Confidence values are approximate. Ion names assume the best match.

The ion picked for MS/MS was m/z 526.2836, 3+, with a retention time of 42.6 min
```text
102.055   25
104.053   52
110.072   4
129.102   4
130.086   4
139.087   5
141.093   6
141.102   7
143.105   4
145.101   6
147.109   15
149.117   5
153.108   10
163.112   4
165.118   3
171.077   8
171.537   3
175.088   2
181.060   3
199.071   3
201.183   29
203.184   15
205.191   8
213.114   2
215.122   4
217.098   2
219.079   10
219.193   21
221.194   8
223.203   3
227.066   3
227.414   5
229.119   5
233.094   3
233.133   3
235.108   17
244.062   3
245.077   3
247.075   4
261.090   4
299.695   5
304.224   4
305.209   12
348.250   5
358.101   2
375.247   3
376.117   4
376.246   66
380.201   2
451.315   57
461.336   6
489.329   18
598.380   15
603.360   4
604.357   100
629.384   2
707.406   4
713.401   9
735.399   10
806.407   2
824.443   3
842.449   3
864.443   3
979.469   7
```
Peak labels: 604.357 b3 | 376.246 b1 | 451.315 y1 | 104.053 imm. M | 102.055 imm. E | 489.329 b2 | 598.380 y2 | 305.209 cleaved tag | 735.399 b4 | 713.401 y3 | 979.469 b6 | 461.336 a2 | 348.250 a1 | 299.695 y2 2+ | 261.090 internal-ME | 376.117 internal-DME | 245.077 internal-ED | 864.443 b5 | 227.066 internal-ED-H2O | 233.094 internal-ME-CO | 824.443 y4-H2O | 842.449 y4 | 358.101 internal-DME-H2O
Interpretation: [iTRAQ8plex]-ALDMEDFK[iTRAQ8plex], 0.99
Molecular formula: C56[13C]14H113N15[15N]2O21S | Mass error: -8.8 ppm | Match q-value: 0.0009 | Measured neutral mass: 1575.829 Da | Residues whose order the peaks leave open: none

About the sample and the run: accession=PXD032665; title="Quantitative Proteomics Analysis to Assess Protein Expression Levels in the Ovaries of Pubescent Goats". Sample from Capra hircus. The sample: strain: Anhui white goat; material: ovary; itraq mix: prepubertal and pubertal ovaries. Proteolysis: trypsin. The instrument used was Q Exactive HF.